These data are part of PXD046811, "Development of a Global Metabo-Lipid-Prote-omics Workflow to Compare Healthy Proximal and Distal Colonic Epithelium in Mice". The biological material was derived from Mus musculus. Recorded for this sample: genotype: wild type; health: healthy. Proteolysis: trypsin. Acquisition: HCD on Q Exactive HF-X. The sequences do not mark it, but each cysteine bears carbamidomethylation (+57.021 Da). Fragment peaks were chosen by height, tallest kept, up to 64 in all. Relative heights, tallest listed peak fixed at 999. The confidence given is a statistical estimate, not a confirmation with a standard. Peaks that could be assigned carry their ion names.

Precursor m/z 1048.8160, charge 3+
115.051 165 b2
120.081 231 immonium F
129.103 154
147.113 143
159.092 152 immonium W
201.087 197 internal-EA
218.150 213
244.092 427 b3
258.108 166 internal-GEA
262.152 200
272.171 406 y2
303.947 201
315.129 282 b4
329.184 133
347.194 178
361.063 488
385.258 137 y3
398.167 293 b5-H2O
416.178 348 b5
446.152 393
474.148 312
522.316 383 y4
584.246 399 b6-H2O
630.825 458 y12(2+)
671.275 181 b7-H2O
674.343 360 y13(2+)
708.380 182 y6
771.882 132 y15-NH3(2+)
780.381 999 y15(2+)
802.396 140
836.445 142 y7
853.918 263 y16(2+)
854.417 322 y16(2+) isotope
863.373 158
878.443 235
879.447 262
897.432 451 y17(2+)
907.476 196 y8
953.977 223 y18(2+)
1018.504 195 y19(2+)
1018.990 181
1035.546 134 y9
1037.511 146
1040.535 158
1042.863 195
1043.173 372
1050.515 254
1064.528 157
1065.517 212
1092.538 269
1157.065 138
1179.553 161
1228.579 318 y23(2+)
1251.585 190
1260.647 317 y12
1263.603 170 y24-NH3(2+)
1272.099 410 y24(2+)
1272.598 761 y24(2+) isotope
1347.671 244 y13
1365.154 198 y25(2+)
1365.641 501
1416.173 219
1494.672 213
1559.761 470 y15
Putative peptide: GGEATWSGSEFEISFPDSPGAQAQADHLPR, confident
Formula: C137H198N38O48
Theoretical neutral mass: 3143.4221 Da
Precursor error: +1.3 ppm
Cleavages seen: 20 of 29
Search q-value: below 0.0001
Protein match: Golgi reassembly-stacking protein 1 (Gorasp1, Q91X51)
Position in protein: 359-388
Protein's organism: Mus musculus